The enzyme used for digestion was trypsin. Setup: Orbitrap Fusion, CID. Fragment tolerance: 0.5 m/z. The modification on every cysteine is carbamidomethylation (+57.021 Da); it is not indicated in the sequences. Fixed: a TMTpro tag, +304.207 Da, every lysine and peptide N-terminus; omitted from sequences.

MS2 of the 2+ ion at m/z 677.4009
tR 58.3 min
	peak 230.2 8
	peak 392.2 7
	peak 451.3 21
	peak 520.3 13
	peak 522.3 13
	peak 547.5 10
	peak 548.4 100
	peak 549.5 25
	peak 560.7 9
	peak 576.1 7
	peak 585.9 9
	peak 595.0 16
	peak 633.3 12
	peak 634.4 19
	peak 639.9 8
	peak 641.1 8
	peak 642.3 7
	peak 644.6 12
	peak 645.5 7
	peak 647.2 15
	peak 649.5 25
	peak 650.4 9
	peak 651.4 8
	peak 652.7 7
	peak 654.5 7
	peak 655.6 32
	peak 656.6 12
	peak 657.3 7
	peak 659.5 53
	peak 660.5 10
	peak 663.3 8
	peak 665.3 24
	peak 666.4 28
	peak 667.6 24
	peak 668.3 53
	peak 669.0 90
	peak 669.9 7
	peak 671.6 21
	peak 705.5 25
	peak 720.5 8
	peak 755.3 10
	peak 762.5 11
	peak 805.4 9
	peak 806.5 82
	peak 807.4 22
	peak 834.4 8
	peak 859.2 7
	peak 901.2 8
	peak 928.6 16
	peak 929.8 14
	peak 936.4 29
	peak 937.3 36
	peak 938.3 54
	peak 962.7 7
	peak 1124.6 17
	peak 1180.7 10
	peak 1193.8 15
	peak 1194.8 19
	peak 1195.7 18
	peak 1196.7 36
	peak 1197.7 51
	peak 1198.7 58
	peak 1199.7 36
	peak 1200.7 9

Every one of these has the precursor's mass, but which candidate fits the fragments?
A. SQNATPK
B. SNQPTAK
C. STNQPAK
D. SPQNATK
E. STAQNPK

A fits best.

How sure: 99%
Interpreted peaks:
- 392.2: b1+
- 451.3: y1+
- 520.3: b2+
- 548.4: y2+
- 549.5: y2+ 13C
- 634.4: b3+
- 649.5: y3+
- 650.4: y3+ 13C
- 668.3: prec-H2O++
- 705.5: b4+
- 720.5: y4+
- 806.5: b5+
- 807.4: b5+ 13C
- 834.4: y5+
- 962.7: y6+